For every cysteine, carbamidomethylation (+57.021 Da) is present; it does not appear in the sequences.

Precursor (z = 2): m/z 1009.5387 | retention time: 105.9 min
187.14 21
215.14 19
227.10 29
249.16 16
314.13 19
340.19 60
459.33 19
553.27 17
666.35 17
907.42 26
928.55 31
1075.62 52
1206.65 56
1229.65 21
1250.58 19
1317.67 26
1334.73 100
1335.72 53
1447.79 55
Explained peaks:
  459.33 y4
  928.55 y9
  1075.62 y10
  1206.65 y11
  1334.73 y12
  1447.79 y13
  1317.67 y12-17
  553.27 b6-18
  666.35 b7-18
  227.10 internal PE
  314.13 internal SPE
  340.19 internal PEL
Ranking: {"GSSPELIQMFNNGLAALKK": "90%"}
Molecular formula: C89H148N24O27S
Monoisotopic mass: 2017.0666 Da
Share of listed intensity explained: 73%
Bond coverage: 6 of 18
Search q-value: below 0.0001
Protein match: ABC transporter substrate-binding protein/permease (IGS65_004085, A0AAX1K5A2)
Position in protein: 462-480
Species: Streptococcus mutans
Stretches of unproven order: G1-L6, N11-A15, A16-K19

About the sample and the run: organism=Streptococcus mutans serotype C. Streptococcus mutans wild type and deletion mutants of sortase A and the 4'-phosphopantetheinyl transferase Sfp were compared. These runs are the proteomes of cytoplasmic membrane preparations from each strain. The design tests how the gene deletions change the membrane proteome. Experimental condition: material: cytoplasmic membrane; medium: Terleckyj defined medium; genotype: srtA deletion. Peptides were produced with trypsin as the protease. The data come from Q Exactive HF.